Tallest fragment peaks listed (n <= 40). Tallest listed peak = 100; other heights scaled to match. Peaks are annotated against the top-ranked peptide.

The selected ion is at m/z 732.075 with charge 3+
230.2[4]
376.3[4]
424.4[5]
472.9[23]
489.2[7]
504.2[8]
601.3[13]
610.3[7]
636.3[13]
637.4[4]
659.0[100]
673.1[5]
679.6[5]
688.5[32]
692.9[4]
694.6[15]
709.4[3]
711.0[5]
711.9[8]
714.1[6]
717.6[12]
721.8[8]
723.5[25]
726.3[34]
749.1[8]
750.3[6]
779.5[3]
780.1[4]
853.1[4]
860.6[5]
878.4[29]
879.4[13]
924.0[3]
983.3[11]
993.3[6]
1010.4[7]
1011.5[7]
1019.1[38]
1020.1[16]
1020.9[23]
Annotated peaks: [(489.2, "y2+ +K(+229.16)L"), (636.3, "y3+ +F"), (878.4, "y5+ +EI"), (993.3, "y6+ +D"), (673.1, "b4+"), (472.9, "b6++ +RD"), (601.3, "b8++ +QE"), (659.0, "b9++ +D"), (723.5, "b10++ +E"), (688.5, "b13+++ +IFK(+229.16)"), (726.3, "p-H2O+++"), (637.4, "y3+ isotope"), (879.4, "y5+ isotope")]
Proposed peptide: (+229.16)-TQTLRDQEDEIFK(+229.16)L
Certainty: almost certain, 99%
Mods: a TMT 6/10/11-plex tag on the N-terminus and a TMT 6/10/11-plex tag on K13
Molecular formula: C91[13C]8H162N22[15N]2O31
Calculated monoisotopic mass: 2193.2047 Da
Explained intensity: 57%
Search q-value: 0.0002
Observed mass: 2193.203 Da
Residues the ladder does not order: T1-L4, R5-D6, Q7-E8

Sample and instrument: Origin (species): Mus musculus. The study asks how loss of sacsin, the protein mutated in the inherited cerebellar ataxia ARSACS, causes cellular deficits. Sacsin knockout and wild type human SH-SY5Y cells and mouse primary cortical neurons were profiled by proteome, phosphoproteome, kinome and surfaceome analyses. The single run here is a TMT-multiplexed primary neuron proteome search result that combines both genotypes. Cleaved with trypsin. Dissociation method: CID. Low-resolution MS/MS; allow 0.5 m/z on fragment masses.